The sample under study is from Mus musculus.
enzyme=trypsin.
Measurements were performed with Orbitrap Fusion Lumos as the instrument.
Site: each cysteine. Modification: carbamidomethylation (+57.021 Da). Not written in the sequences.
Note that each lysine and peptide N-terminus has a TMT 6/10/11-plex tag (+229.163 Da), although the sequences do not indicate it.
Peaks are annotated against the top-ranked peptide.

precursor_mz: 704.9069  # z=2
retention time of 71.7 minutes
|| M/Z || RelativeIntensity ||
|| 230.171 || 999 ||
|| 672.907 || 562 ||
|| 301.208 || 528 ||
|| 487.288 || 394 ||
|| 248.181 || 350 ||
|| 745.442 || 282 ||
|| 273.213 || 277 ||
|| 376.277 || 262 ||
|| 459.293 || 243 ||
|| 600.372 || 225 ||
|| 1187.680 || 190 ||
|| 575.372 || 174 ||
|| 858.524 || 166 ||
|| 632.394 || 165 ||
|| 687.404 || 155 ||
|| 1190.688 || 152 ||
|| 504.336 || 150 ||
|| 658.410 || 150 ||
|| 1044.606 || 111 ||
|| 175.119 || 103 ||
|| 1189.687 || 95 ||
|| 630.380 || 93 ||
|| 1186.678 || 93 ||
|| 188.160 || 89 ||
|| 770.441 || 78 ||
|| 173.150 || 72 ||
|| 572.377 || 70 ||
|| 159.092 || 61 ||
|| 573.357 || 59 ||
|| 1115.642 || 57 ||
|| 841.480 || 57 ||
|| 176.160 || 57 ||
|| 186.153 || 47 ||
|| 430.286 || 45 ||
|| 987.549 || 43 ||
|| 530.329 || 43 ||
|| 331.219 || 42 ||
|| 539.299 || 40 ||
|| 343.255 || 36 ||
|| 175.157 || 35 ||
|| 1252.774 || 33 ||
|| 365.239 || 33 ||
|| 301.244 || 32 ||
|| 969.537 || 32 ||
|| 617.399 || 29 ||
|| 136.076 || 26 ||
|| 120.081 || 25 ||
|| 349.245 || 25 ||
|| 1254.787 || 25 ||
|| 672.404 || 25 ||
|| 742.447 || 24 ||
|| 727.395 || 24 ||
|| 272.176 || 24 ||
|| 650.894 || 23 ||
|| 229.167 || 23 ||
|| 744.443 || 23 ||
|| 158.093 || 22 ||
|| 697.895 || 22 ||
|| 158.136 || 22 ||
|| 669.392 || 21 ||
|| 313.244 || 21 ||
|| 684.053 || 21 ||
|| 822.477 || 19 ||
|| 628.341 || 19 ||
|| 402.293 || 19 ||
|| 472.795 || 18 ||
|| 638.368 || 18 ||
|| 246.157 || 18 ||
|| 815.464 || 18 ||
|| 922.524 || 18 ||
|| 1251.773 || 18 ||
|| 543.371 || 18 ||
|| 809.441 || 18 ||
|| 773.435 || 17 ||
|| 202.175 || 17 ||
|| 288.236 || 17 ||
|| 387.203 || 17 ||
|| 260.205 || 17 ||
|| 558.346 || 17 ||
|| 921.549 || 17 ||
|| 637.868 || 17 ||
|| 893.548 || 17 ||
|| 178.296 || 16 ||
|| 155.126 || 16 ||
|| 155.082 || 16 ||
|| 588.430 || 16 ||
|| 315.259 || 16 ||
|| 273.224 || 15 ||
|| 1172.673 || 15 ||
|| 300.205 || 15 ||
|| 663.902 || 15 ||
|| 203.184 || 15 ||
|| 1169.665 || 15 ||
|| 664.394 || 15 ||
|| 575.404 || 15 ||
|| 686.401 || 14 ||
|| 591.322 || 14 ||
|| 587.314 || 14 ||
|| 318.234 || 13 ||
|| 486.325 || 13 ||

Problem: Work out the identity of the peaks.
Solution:
y1 +K 376.277
y2 +Q 504.336
y3 +A 575.372
y5 +SM(ox) 809.441
y6 +L 922.524
b1 +A 301.208
b2 +W 487.288
b3 +L 600.372
b4 +S 687.404
y2-18 486.325
y3-17 558.346
y4-64 658.410
y5-64 745.442
y6-64 858.524
y7-64 1044.606
b4-18 669.392
b5-64 770.441
b6-64 841.480
b7-64 969.537
a1 273.213
a2 459.293
a3 572.377
prec-64^2+ 672.907
int WLS 387.203
immonium W 159.092
intact tag 230.171

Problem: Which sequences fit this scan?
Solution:
- AWLSM(ox)AQK, probability 99%